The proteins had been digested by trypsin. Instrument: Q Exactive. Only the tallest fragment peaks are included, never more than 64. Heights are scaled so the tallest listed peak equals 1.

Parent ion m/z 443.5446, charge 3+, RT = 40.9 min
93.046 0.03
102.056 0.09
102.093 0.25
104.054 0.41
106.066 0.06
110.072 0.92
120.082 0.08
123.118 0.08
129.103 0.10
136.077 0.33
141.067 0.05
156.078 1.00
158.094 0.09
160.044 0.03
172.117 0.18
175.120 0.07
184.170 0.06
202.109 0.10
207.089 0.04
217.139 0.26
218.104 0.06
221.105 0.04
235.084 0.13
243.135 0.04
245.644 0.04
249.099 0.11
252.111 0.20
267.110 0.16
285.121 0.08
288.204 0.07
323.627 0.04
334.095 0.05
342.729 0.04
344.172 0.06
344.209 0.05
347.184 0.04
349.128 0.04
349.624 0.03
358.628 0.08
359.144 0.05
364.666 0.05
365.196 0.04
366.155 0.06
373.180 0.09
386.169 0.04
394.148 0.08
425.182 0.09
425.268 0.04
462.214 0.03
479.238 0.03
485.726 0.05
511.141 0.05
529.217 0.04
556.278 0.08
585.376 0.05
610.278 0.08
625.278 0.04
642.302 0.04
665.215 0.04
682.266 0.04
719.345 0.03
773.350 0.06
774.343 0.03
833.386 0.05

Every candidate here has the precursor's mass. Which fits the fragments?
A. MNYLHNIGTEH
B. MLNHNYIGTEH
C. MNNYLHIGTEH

MLNHNYIGTEH, option B. Looking at matched b and y ions, we get 5 for A, 9 for B and 5 for C.

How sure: 99%
Ion assignments: 102.056 (imm(E)), 104.054 (imm(M)), 110.072 (imm(H)), 136.077 (imm(Y)), 156.078 (y1+), 217.139 (a2+), 252.111 (NH internal), 267.110 (y2-H2O+), 285.121 (y2+), 365.196 (LNH internal), 366.155 (NHN internal), 386.169 (y3+), 425.182 (y4-H2O+), 479.238 (LNHN internal), 485.726 (y8++), 529.217 (NHNY internal), 556.278 (y5+), 610.278 (b5+), 719.345 (y6+), 773.350 (b6+), 833.386 (y7+)